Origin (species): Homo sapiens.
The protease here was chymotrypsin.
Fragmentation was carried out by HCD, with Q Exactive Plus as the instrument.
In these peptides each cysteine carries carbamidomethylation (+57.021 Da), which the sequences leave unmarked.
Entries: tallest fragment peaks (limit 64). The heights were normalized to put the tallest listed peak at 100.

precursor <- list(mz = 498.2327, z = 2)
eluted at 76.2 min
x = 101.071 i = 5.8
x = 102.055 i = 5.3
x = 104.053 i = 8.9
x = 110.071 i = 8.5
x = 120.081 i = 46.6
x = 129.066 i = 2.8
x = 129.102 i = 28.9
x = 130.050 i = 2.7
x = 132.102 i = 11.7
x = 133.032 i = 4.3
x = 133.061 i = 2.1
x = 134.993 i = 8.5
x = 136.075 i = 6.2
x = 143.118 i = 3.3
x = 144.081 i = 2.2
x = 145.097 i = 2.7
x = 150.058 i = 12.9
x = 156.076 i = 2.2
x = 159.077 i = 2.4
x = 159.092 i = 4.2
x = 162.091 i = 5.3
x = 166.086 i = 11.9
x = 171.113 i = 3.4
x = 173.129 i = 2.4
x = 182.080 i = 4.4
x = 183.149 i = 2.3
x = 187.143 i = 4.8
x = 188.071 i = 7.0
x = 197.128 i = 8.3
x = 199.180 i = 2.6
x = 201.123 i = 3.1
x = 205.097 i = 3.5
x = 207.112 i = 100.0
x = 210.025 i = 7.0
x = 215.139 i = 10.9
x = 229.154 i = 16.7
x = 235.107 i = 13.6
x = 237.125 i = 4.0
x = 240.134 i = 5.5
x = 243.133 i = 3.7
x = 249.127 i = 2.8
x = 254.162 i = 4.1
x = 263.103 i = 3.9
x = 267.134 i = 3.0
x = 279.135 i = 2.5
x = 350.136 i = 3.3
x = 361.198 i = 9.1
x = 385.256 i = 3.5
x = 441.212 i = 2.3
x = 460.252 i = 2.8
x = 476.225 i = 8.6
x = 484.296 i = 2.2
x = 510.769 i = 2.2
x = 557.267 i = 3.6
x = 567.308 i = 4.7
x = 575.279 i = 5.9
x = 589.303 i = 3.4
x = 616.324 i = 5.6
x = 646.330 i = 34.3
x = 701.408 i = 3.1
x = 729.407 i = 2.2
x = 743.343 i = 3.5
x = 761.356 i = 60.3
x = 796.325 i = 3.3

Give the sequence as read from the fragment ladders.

Precursor (2+) at m/z 498.2327: neutral mass 994.451 Da.

y series read C-terminus first; origin at water plus a proton (19.018):
y1 205.097: +186.079 = W
y2 361.198: +156.101 = R
y3 476.225: +115.027 = D
y4 589.303: +113.078 = L/I
y5 646.330: +57.027 = G
y6 761.356: +115.026 = D
Final y -> MH+: 234.10 = perhaps A + Y, or F + S, or H + P (order unknown)

Start at 1.007 (a proton) and follow the b series from the N-terminus:
b2 235.107: +234.100 = perhaps A + Y, or F + S, or H + P (order unknown)
b3 350.136: +115.029 = D

What the steps support is [234.100 Da]DGLDRW; they leave the rest open. I and L are not distinguished.

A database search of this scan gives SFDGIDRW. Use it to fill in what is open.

SF weighs 234.100, for the gap of 234.100.
The whole peptide comes to 994.451 Da, against 994.451 measured.

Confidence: near certain
Assignments: 207.112 [a2], 761.356 [y6], 120.081 [imm. F], 646.330 [y5], 235.107 [b2], 361.198 [y2], 476.225 [y3], 159.092 [imm. W], 263.103 [int FD], 743.343 [y6-H2O], 205.097 [y1], 171.113 [int GI], 589.303 [y4], 350.136 [b3], 143.118 [int GI-CO]